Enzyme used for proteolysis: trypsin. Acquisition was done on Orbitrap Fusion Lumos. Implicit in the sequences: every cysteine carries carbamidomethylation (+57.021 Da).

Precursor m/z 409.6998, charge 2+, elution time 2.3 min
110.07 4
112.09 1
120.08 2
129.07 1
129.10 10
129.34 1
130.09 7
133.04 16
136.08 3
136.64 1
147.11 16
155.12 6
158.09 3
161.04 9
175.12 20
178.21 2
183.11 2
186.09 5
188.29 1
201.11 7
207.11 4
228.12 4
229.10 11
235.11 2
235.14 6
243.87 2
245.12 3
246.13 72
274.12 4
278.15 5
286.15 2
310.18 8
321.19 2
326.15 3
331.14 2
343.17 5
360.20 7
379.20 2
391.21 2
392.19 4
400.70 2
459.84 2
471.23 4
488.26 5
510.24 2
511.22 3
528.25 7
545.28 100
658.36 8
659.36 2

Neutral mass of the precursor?
817.385 Da, from (m/z − 1.00728) × 2.

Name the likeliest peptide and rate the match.
CIGQGQR - near certain

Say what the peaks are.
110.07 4 unassigned
112.09 1 imm R-NH3
120.08 2 unassigned
129.07 1 unassigned
129.10 10 unassigned
129.34 1 unassigned
130.09 7 unassigned
133.04 16 a(1)
136.08 3 unassigned
136.64 1 unassigned
147.11 16 unassigned
155.12 6 unassigned
158.09 3 y(1)-NH3
161.04 9 unassigned
175.12 20 y(1)
178.21 2 unassigned
183.11 2 unassigned
186.09 5 int GQ
188.29 1 unassigned
201.11 7 unassigned
207.11 4 unassigned
228.12 4 unassigned
229.10 11 unassigned
235.11 2 unassigned
235.14 6 unassigned
243.87 2 unassigned
245.12 3 unassigned
246.13 72 a(2)
274.12 4 b(2)
278.15 5 unassigned
286.15 2 y(2)-NH3
310.18 8 unassigned
321.19 2 unassigned
326.15 3 unassigned
331.14 2 b(3)
343.17 5 y(3)-NH3
360.20 7 y(3)
379.20 2 unassigned
391.21 2 unassigned
392.19 4 unassigned
400.70 2 prec-H2O²⁺
459.84 2 unassigned
471.23 4 y(4)-NH3
488.26 5 y(4)
510.24 2 unassigned
511.22 3 unassigned
528.25 7 y(5)-NH3
545.28 100 y(5)
658.36 8 y(6)
659.36 2 unassigned

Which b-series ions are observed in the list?
b2 and b3.